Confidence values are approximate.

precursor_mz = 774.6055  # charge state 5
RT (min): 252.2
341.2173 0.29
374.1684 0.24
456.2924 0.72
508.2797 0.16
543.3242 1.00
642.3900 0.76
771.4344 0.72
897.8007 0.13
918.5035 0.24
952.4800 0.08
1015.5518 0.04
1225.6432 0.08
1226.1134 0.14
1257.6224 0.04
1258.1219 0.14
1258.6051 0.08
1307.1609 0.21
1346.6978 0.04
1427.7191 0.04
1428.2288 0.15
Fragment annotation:
* 543.3242 = y5
* 642.3900 = y6
* 771.4344 = y7
* 456.2924 = y4
* 341.2173 = b3
* 918.5035 = y8
* 374.1684 = internal PFE
* 508.2797 = y9++
* 897.8007 = b22+++
* 1015.5518 = y9
* 1427.7191 = b23++
Candidate: LQVMIFEELVEHKLEQPHFITEYPFEVSPLAR
Probability correct: 0.90
Calculated mass: 3867.9910 Da
Precursor error: +0.0 ppm
Protein: Lysine--tRNA ligase (lysS, Q88MS3)
Neutral mass: 3867.991 Da

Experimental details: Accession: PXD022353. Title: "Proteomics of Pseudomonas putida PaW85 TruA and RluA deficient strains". Sample origin: Pseudomonas putida KT2440. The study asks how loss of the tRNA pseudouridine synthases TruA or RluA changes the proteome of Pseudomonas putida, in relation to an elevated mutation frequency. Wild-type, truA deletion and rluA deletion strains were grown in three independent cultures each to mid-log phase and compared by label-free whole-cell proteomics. Sample conditions: strain: PaW85 (KT2440 isogenic); material: whole cells; genotype: wild type; medium: M9 glucose + casamino acids; time: mid-log phase. The protein sample was treated with trypsin for digestion. Which instrument? LTQ Orbitrap XL.